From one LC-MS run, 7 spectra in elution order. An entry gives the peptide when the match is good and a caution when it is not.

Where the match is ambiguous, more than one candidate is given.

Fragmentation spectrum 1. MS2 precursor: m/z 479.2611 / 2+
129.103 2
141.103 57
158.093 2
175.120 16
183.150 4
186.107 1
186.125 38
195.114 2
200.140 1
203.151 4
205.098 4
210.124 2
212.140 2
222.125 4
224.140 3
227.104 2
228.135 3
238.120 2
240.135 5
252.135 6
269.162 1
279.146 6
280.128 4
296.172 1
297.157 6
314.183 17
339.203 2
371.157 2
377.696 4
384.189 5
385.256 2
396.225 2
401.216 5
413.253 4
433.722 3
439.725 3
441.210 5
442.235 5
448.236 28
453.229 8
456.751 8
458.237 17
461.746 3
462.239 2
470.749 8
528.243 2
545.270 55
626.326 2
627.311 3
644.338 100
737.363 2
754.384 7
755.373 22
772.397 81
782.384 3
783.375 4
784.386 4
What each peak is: y1 +R (175.120), y3 +PE (401.216), y4 +G (458.237), y5 +S (545.270), y6 +V (644.338), y7 +Q (772.397), b1 +[Carbamidomethyl]-K (186.125), b2 +Q (314.183), b3 +V (413.253), y1-NH3 (158.093), y3-NH3 (384.189), y4-NH3 (441.210), y5-NH3 (528.243), y6-H2O (626.326), y6-NH3 (627.311), y7-H2O (754.384), y7-NH3 (755.373), y7-H2O 2+ (377.696), b2-H2O (296.172), b2-NH3 (297.157), b3-NH3 (396.225), a3 (385.256), precursor-NH3 2+ (470.749), int QV-CO (200.140), int PE (227.104), int QV (228.135), int SGPE (371.157)
Assignment: [Carbamidomethyl]-KQVSGPER
Estimated probability: 85%
Elemental formula: C39H68N14O14
Calculated monoisotopic mass: 956.5039 Da
Precursor mass error: +3.9 ppm
Matched intensity: 69%

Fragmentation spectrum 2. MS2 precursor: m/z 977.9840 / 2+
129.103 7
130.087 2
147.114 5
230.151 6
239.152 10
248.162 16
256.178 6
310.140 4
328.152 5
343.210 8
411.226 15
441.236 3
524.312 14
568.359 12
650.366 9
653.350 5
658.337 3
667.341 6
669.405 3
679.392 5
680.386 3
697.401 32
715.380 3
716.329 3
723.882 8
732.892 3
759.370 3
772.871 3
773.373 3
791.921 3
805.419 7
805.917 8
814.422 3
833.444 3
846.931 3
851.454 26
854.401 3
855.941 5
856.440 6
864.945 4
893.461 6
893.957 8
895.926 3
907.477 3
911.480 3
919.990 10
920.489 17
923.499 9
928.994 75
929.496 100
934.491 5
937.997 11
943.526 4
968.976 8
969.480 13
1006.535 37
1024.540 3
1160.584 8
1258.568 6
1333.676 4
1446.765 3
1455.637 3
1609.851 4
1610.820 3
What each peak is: y1 +K (147.114), y2 +T (248.162), y3 +Y (411.226), y4 +L (524.312), y5 +E (653.350), y7 +PT (851.454), y10 +PET[Phospho] (1258.568), b2 +VR (256.178), b3 +S (343.210), b5 +PK (568.359), b6 +E (697.401), b8 +PE (923.499), b12 2+ (716.329), b13 2+ +L (772.871), b14 2+ +Y (854.401), y1-H2O (129.103), y1-NH3 (130.087), y2-H2O (230.151), y7-H2O (833.444), y8-H3PO4 (934.491), y10-H3PO4 (1160.584), b2-NH3 (239.152), b6-H2O (679.392), b9-H3PO4 (1006.535), b12-H3PO4 (1333.676), b12-H3PO4 2+ (667.341), b13-H3PO4 (1446.765), b13-H3PO4 2+ (723.882), b14-H3PO4 2+ (805.419), b15-H3PO4 2+ (855.941), b15-H2O 2+ (895.926), a6 (669.405), precursor-H3PO4 2+ (928.994), precursor-H2O 2+ (968.976), precursor-NH3 2+ (969.480), int PTE-H2O (310.140), int PTE (328.152), int PTEL (441.236), b13 2+ iso1 (773.373), b14-H3PO4 2+ iso1 (805.917), b15-H3PO4 2+ iso1 (856.440), precursor-H3PO4 2+ iso1 (929.496)
Assignment: VRSPKEPET[Phospho]PTELYTK
Estimated probability: 98%
Elemental formula: C83H136N21O31P
Calculated monoisotopic mass: 1953.9449 Da
Precursor mass error: +4.4 ppm
Matched intensity: 82%

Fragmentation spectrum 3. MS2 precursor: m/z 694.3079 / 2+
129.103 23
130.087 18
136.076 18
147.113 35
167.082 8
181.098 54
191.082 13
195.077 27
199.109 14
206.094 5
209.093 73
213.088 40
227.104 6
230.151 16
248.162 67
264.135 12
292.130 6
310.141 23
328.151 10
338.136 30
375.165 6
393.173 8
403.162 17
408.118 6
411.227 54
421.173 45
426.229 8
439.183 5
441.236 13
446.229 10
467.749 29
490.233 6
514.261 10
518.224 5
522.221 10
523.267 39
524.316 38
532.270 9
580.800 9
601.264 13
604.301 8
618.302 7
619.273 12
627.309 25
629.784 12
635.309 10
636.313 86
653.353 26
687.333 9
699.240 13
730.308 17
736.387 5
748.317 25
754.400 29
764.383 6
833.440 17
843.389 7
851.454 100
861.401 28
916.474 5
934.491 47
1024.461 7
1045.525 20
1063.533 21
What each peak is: y1 +K (147.113), y2 +T (248.162), y3 +Y (411.227), y4 +L (524.316), y5 +E (653.353), y6 +T (754.400), y7 +P (851.454), y7 2+ (426.229), y10 2+ +PET[Phospho] (629.784), b2 +EP (227.104), y1-H2O (129.103), y1-NH3 (130.087), y2-H2O (230.151), y6-H2O (736.387), y7-H2O (833.440), y8-H3PO4 (934.491), y8-H3PO4 2+ (467.749), y9-H3PO4 (1063.533), y9-H3PO4 2+ (532.270), y10-H3PO4 2+ (580.800), b2-H2O (209.093), b3-H2O (338.136), b4-H3PO4 (439.183), a2 (199.109), a3 (328.151), int PET[Phospho] (408.118), int PTEL (441.236), int PTELY (604.301), imm. Y (136.076)
Assignment: EPET[Phospho]PTELYTK
Estimated probability: 99%
Elemental formula: C58H91N12O25P
Calculated monoisotopic mass: 1386.5956 Da
Precursor mass error: +4.1 ppm
Matched intensity: 54%

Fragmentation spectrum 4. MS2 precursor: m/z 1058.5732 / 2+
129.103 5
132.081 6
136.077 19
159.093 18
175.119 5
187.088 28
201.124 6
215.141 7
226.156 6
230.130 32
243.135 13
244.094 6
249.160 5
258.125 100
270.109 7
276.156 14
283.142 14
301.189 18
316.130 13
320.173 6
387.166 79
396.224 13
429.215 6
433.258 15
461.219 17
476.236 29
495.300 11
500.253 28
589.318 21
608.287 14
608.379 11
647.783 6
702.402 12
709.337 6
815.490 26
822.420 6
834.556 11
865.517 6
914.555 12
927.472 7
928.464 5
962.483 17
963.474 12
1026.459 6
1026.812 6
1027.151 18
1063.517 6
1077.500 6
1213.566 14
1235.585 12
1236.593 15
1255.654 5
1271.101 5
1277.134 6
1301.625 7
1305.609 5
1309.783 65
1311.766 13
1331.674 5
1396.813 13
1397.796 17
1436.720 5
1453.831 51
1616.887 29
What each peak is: y2 +EK (276.156), y4 +AQ[Deamidated] (476.236), y5 +I (589.318), y6 +L (702.402), y7 +L (815.490), y8 +V (914.555), y12 (1309.783), y13 +S (1396.813), y14 +G (1453.831), y15 +Y (1616.887), b2 +AW (258.125), b3 +E (387.166), b4 +L (500.253), y1-H2O (129.103), a2 (230.130), int EL-CO (215.141), int EL (243.135), int PNA (283.142), int WE (316.130), int PNAL (396.224), int WEL (429.215), int PNALVL (608.379), imm. Y (136.077), imm. W (159.093)
Assignment: AWELYGSPNALVLLIAQ[Deamidated]EK
Estimated probability: 98%
Elemental formula: C99H154N22O29
Calculated monoisotopic mass: 2115.1252 Da
Precursor mass error: +3.1 ppm
Matched intensity: 63%

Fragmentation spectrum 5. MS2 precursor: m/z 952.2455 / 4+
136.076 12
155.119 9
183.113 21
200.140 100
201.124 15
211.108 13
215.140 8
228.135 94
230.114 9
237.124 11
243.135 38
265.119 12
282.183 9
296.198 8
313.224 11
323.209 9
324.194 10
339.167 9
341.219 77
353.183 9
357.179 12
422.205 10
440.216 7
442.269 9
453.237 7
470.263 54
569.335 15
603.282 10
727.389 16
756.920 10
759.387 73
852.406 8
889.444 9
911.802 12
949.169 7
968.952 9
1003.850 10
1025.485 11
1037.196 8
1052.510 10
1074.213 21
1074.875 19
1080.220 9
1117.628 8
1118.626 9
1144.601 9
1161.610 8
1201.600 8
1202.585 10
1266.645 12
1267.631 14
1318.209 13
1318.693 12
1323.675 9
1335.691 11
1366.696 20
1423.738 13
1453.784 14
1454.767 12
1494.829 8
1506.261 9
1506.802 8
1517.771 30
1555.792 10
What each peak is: y9 (1052.510), y12 +ASI (1323.675), y14 +PP (1517.771), y14 2+ (759.387), y17 2+ +HTT[Phospho] (968.952), y18 2+ +I (1025.485), y22 2+ (1266.645), y24 2+ +SI (1366.696), y25 3+ +I (949.169), y27 3+ +TY (1037.196), b2 +NL (228.135), b3 +L (341.219), b4 +E (470.263), b5 +V (569.335), b10 (1161.610), y8-CH4SO (889.444), y14-CH4SO 2+ (727.389), b2-NH3 (211.108), b3-H2O (323.209), b3-NH3 (324.194), b4-NH3 (453.237), b10-NH3 (1144.601), a2 (200.140), a3 (313.224), a4 (442.269), int IS-H2O (183.113), int IS (201.124), int LE-CO (215.140), int QT (230.114), int TY-CO (237.124), int LE (243.135), int TY (265.119), int EVQ-H2O (339.167), int PPAS (353.183), int EVQ (357.179), imm. Y (136.076)
Assignment: NLLEVQTYISILQQIIHTT[Phospho]PPASIVTSGM[Oxidation]REEK
Estimated probability: 65%
Runners-up: NLLEVQTYISILQQIIHT[Phospho]TPPASIVTSGM[Oxidation]REEK (25%)
The site of the modification is ambiguous.

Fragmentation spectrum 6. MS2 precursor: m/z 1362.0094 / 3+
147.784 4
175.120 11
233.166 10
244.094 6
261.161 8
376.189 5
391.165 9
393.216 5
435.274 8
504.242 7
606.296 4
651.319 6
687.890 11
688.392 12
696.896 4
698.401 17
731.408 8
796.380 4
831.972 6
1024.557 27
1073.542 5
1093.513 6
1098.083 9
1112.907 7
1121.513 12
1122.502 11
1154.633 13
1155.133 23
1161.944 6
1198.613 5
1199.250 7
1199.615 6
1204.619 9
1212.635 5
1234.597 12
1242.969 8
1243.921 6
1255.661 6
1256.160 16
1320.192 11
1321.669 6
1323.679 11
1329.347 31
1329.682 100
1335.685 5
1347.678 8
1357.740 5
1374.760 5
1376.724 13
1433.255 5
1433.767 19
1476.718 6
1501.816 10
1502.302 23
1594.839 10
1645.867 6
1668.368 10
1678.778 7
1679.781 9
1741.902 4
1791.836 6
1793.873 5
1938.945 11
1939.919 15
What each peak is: y1 +R (175.120), y3 +FL (435.274), y6 +PPS[Phospho] (796.380), y18 2+ (1073.542), b2 +LF (261.161), b3 +D (376.189), b4 +Q (504.242), b5 +F (651.319), b9 (1121.513), b10 +L (1234.597), b11 +L (1347.678), b12 +E (1476.718), b14 +SD (1678.778), b16 +LF (1938.945), b30 2+ (1741.902), y6-H3PO4 (698.401), y9-NH3 2+ (606.296), y11-H3PO4 (1374.760), y11-H3PO4 2+ (687.890), y12-H3PO4 2+ (731.408), y18-H3PO4 2+ (1024.557), y19-H3PO4 2+ (1098.083), y20-H3PO4 2+ (1154.633), y22-H3PO4 2+ (1255.661), y23-H3PO4 2+ (1320.192), y24-H3PO4 2+ (1376.724), y25-H3PO4 2+ (1433.255), y26-H3PO4 2+ (1501.816), y28-H3PO4 2+ (1594.839), y29-H3PO4 2+ (1668.368), b11-H2O (1329.682), a2 (233.166), a9 (1093.513), precursor-H3PO4 3+ (1329.347), int DQ (244.094), int FDQ (391.165), y11-H3PO4 2+ iso1 (688.392), y20-H3PO4 2+ iso1 (1155.133), y22-H3PO4 2+ iso1 (1256.160), b14 iso1 (1679.781)
Assignment: LFDQFFGEHLLESDLFPTSTSLSPFYLRPPS[Phospho]FLR
Estimated probability: 80%
Runners-up: LFDQFFGEHLLESDLFPTSTSLS[Phospho]PFYLRPPSFLR (10%)
The site of the modification is ambiguous.

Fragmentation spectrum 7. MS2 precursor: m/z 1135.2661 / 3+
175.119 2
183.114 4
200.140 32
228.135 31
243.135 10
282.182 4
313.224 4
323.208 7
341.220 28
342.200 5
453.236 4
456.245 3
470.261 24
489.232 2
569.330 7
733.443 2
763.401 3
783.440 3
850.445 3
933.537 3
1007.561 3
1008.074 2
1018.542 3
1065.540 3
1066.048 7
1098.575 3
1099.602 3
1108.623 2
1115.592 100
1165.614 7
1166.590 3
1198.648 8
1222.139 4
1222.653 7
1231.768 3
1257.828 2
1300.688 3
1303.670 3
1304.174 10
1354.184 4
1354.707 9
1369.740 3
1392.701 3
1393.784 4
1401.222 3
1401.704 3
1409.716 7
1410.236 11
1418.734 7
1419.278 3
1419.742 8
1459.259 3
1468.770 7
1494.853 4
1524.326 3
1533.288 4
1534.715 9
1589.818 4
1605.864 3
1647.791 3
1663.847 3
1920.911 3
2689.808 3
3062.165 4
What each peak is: y1 +R (175.119), y7 (763.401), y8 +S (850.445), y10 +PA (1018.542), y11 +P (1115.592), y14 +HTT[Phospho] (1534.715), y15 +I (1647.791), y19 2+ (1065.540), y21 2+ +SI (1165.614), y22 2+ +I (1222.139), y23 2+ +Y (1303.670), y24 2+ +T (1354.184), b2 +NL (228.135), b3 +L (341.220), b4 +E (470.261), b5 +V (569.330), y11-NH3 (1098.575), y12-H3PO4 (1198.648), y25-NH3 2+ (1409.716), y26-NH3 2+ (1459.259), b3-H2O (323.208), b4-NH3 (453.236), b25-NH3 2+ (1418.734), b26-H2O 2+ (1468.770), a2 (200.140), a3 (313.224), int LE (243.135), int LEV (342.200), y19 2+ iso1 (1066.048), y23 2+ iso1 (1304.174)
Assignment: NLLEVQTYISILQQIIHTT[Phospho]PPASIVTSGMR
Estimated probability: 75%
Runners-up: NLLEVQTYISILQQIIHT[Phospho]TPPASIVTSGMR (20%)
The site of the modification is ambiguous.

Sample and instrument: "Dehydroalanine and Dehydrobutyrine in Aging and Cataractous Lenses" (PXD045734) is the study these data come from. The sample material stems from Homo sapiens. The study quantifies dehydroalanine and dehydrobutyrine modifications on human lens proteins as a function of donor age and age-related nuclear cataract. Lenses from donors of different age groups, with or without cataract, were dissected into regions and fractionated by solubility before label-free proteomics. Sample conditions: material: lens fiber cells; extract: urea-insoluble fraction; lens region: outer nucleus. Cleavage enzyme: trypsin. Instrument = Q Exactive; fragmentation = HCD.